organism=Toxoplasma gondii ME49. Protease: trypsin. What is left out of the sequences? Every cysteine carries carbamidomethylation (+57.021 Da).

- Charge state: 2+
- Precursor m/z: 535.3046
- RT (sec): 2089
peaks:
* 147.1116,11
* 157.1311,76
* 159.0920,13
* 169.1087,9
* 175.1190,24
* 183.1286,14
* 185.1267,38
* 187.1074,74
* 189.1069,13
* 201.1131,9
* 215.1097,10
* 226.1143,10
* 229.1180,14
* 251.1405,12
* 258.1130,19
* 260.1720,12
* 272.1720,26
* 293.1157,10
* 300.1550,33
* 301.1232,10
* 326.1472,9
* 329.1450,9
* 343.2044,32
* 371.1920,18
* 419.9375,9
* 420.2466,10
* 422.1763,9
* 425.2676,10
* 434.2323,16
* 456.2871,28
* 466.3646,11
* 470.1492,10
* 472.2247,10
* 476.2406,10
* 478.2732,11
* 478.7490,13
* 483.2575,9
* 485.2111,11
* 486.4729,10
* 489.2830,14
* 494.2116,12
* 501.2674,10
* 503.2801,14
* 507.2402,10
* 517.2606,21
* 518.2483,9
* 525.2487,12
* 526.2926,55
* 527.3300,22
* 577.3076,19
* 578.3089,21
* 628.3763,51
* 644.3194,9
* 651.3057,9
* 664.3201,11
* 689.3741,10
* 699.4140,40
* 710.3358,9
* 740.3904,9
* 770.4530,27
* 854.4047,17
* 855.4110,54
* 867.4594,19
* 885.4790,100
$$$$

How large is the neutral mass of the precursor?
Mass (neutral) 1068.595 Da, computed as (m/z − 1.00728) × 2.

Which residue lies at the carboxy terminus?
Arginine (R)

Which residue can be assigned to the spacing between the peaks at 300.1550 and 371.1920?
gap=71.0370; residue=alanine (A); residue mass=71.0371

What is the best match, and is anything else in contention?
AIDAATALAPR
Estimated confidence: 99%

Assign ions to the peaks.
175.1190	y1
272.1720	y2
343.2044	y3
456.2871	y4
527.3300	y5
628.3763	y6
699.4140	y7
770.4530	y8
885.4790	y9
185.1267	b2
300.1550	b3
371.1920	b4
867.4594	y9-18
434.2323	y9-18^2+
157.1311	a2
526.2926	parent-18^2+
229.1180	internal ID

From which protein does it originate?
AP2 domain transcription factor AP2VIIa-6 (AP2VIIA6, S8F2Z9), residues 1549 to 1559.

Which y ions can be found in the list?
y1, y2, y3, y4, y5, y6, y7, y8 and y9.

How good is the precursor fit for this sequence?
Error +1.8 ppm vs. calculated m/z 535.3037.